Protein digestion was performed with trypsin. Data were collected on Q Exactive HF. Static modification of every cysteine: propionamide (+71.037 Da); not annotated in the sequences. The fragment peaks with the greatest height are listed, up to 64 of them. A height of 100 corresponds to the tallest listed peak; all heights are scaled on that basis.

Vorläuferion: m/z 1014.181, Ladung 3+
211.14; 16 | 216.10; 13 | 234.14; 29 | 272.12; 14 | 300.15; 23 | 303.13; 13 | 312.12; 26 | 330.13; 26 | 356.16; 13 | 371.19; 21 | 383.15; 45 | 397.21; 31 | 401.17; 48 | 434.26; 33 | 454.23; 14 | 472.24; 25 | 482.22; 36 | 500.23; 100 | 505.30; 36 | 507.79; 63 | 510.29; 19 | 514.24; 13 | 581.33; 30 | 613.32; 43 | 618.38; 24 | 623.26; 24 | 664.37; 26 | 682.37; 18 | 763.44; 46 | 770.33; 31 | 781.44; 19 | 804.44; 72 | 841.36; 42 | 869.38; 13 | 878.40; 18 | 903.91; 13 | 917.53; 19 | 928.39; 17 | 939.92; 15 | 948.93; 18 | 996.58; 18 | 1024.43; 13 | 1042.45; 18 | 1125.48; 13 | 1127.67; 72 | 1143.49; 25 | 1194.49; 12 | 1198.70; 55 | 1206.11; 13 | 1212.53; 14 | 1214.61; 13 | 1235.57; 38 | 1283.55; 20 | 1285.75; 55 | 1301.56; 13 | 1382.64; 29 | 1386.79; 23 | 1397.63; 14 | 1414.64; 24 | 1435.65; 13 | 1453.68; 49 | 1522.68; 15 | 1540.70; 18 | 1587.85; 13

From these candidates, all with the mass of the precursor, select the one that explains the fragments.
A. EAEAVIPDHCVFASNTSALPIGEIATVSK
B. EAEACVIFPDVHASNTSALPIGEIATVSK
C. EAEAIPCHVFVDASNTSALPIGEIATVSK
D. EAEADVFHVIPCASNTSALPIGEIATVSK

The answer is EAEAVIPDHCVFASNTSALPIGEIATVSK, option A. b and y ions that find a matching peak: 21 for A, 18 for B, 19 for C and 18 for D.

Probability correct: 99%
Matched peaks: 500.23 = b5 | 804.44 = y8 | 1127.67 = y11 | 507.79 = y10++ | 1198.70 = y12 | 1453.68 = b13 | 401.17 = b4 | 383.15 = b4-H2O | 613.32 = b6 | 1235.57 = b11 | 505.30 = y5 | 482.22 = b5-H2O | 434.26 = y4 | 397.21 = int(PIGE) | 770.33 = int(PDHCVF) | 581.33 = int(PIGEIA) | 1382.64 = b12 | 234.14 = y2 | 312.12 = b3-H2O | 330.13 = b3 | 472.24 = a5 | 623.26 = int(PDHCV) | 618.38 = y6 | 1386.79 = y14 | 300.15 = int(EAV) | 371.19 = int(AEAV) | 510.29 = int(PIGEI) | 917.53 = y9 | 878.40 = b16++ | 1540.70 = b14 | 948.93 = b18-NH3++ | 211.14 = int(IP) | 272.12 = int(AEA) | 216.10 = int(NT) | 1435.65 = b13-H2O | 1214.61 = y23++ | 303.13 = int(SNT) | 1206.11 = y23-NH3++ | 1587.85 = y16